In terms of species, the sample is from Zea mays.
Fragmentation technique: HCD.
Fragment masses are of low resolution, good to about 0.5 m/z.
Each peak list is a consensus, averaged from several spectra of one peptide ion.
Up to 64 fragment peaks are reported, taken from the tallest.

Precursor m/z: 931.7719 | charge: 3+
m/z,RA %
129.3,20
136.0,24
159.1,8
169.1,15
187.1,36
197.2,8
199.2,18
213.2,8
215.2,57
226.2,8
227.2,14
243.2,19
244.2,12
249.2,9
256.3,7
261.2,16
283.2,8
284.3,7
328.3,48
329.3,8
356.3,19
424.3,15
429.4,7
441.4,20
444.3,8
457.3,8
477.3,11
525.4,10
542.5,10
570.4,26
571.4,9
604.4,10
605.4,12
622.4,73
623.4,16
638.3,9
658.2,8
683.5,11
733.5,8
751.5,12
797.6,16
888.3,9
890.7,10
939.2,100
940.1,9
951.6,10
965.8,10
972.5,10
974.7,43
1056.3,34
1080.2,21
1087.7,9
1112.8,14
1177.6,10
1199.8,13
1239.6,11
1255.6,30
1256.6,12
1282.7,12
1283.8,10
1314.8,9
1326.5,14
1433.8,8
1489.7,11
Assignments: 261.2 [y2+ +NK] | 424.3 [y3+ +Y] | 525.4 [y4+ +T] | 622.4 [y5+ +P] | 751.5 [y6+ +E] | 951.6 [y8+ +SL] | 1239.6 [y10+ +C[Carbamidomethyl]Q] | 1433.8 [y12+ +GH] | 797.6 [y13++ +C[Carbamidomethyl]] | 890.7 [y14++ +W] | 939.2 [y15++ +P] | 974.7 [y16++ +A] | 1056.3 [y17++ +Y] | 1112.8 [y18++ +I] | 215.2 [b2+ +DV] | 328.3 [b3+ +L] | 441.4 [b4+ +L] | 570.4 [b5+ +E] | 683.5 [b6+ +I] | 243.2 [y2-H2O+] | 604.4 [y5-H2O+] | 605.4 [y5-NH3+] | 733.5 [y6-H2O+] | 197.2 [b2-H2O+] | 187.1 [a2+] | 965.8 [b16++ or y16-H2O++] | 136.0 [Imm-Y] | 159.1 [Imm-W] | 571.4 [b5+ isotope] | 623.4 [y5+ isotope]
Proposed peptide: DVLLEIYAPWC[Carbamidomethyl]GHC[Carbamidomethyl]QSLEPTYNK
Chance of being right: 0.99
Modifications: carbamidomethylation on C11 and carbamidomethylation on C14; Chemical formula: C125H185N31O38S2; Share of listed intensity explained: 64%; Bonds covered: 17 of 22; Stretches of unproven order: D1-V2, G12-H13, C14-Q15, S16-L17, N22-K23